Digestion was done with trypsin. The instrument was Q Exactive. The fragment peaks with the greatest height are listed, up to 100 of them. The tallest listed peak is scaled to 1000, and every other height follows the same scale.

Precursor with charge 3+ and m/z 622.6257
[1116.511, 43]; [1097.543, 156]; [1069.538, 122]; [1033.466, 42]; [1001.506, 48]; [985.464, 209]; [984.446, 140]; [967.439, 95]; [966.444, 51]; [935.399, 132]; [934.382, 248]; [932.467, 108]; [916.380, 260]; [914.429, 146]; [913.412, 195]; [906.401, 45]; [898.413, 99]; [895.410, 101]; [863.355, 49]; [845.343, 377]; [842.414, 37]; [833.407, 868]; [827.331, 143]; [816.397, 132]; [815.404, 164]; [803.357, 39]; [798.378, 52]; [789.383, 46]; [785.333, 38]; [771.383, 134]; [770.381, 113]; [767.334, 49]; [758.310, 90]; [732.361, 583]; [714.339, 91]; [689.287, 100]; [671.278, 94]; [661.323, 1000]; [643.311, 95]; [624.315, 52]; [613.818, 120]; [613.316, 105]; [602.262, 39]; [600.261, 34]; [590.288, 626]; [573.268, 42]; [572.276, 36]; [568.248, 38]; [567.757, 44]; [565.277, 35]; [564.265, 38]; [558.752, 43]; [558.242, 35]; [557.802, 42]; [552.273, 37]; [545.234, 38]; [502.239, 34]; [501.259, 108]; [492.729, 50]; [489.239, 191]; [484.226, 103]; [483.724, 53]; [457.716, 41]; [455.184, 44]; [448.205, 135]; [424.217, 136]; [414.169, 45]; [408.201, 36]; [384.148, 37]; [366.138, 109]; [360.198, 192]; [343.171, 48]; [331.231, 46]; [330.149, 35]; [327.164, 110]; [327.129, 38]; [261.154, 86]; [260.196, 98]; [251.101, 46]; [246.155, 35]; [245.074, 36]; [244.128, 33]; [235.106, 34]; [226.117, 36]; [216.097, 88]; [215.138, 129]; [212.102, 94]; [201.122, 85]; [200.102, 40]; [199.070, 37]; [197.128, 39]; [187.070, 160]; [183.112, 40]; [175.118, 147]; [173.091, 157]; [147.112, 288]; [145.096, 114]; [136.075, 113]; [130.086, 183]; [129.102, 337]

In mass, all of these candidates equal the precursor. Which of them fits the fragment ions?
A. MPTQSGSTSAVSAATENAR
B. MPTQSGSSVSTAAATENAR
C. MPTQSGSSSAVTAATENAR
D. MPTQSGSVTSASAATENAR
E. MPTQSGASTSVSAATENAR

Which one? C, MPTQSGSSSAVTAATENAR.

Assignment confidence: 99%
Identified fragments: internal-TA-CO at 145.096, internal-TA at 173.091, y1+ at 175.118, internal-VT-H2O at 183.112, internal-VT at 201.122, internal-QS at 216.097, internal-TAA-H2O at 226.117, internal-TAA at 244.128, y2+ at 246.155, internal-PTQ at 327.164, b3+ at 330.149, y3-NH3+ at 343.171, y3+ at 360.198, y8-H2O++ at 408.201, y4+ at 489.239, b5+ at 545.234, y5-H2O+ at 572.276, y5-NH3+ at 573.268, y5+ at 590.288, b6+ at 602.262, y6-H2O+ at 643.311, y6+ at 661.323, b7-H2O+ at 671.278, b7+ at 689.287, y7-H2O+ at 714.339, y7+ at 732.361, b8-H2O+ at 758.310, y8-H2O+ at 815.404, y8+ at 833.407, b9-H2O+ at 845.343, b9+ at 863.355, b10-H2O+ at 916.380, y9+ at 932.467, b10+ at 934.382, b11+ at 1033.466, b12-H2O+ at 1116.511
Another precursor seems to contribute: EGASGAFAQYNK, charge 2, m/z 621.79; its peaks: y1+ at 147.112, b2+ at 187.070, y2+ at 261.154, y3+ at 424.217, y4+ at 552.273, y6+ at 770.381, y9+ at 985.464